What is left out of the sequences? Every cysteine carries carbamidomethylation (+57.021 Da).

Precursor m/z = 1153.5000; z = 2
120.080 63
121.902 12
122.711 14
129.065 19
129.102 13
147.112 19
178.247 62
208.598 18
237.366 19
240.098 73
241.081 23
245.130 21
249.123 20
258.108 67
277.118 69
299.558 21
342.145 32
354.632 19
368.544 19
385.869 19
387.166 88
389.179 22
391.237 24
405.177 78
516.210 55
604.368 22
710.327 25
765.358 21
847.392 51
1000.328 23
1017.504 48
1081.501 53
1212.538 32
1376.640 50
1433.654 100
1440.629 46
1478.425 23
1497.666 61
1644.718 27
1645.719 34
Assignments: 147.11 [y1] | 391.24 [y3] | 710.33 [y6] | 1081.50 [y10] | 1212.54 [y11] | 1440.63 [y13] | 1497.67 [y14] | 1644.72 [y15] | 258.11 [b2] | 405.18 [b3] | 129.10 [y1-18] | 847.39 [y8-64] | 1017.50 [y10-64] | 1376.64 [y13-64] | 1433.65 [y14-64] | 240.10 [b2-18] | 241.08 [b2-17] | 387.17 [b3-18] | 516.21 [b4-18] | 245.13 [internal MI] | 249.12 [internal FE-28] | 277.12 [internal FE] | 120.08 [imm. F] | 1645.72 [y15 M+1]
Suggested sequence: EQFEQFGPMMGLSNM[Oxidation]GDMIK
Estimated confidence: good
Not ruled out: none found
Chemical formula: C98H152N24O32S4; Mass error: -1.4 ppm; Backbone bonds with an ion: 10 of 19; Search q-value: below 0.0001; Order not fixed by the main ion series: E1-Q2, E4-Q5, P8-M9, G11-N14, M15-D17, M18-I19

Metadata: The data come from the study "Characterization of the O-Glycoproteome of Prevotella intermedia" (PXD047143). Organism(s): Prevotella intermedia ATCC 25611 = DSM 20706. Sample conditions: strain: ATCC 25611. Enzyme used for proteolysis: trypsin. Recorded on Orbitrap Fusion Lumos.